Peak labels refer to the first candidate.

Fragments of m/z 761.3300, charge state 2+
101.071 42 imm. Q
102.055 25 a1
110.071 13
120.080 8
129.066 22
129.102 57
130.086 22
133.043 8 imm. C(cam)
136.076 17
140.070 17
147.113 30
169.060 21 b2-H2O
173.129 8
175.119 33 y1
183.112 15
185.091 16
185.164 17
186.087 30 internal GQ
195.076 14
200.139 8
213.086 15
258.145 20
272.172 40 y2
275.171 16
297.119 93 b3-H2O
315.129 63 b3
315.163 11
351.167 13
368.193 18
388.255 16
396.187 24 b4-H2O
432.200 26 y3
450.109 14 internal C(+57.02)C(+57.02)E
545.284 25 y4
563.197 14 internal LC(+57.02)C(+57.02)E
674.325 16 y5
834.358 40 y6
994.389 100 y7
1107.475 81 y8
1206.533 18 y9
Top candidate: EGQVLC(+57.02)C(+57.02)ELC(+57.02)PR selected as M+1
Posterior probability: 0.90
Modifications: carbamidomethylation on C6, carbamidomethylation on C7 and carbamidomethylation on C10
Molecular formula: C60H101N19O21S3
Theoretical neutral mass: 1519.6582 Da
Share of listed intensity explained: 66%
From protein: MYND-type zinc finger-containing chromatin reader ZMYND8 (ZMYND8, Q9ULU4)
Taxon: Homo sapiens
Observed mass: 1520.645 Da (M+1 peak)
Order not shown by the fragments: E1-Q3

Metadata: The sample material stems from Homo sapiens. Sample conditions: strain: HUVEC (primary human umbilical vein endothelial cells); material: endothelial cells; treatment: interleukin 1-beta; extract: nuclear protein fraction; method: label-free DDA, Q Exactive. The sample was digested using trypsin. Ions fragmented via HCD.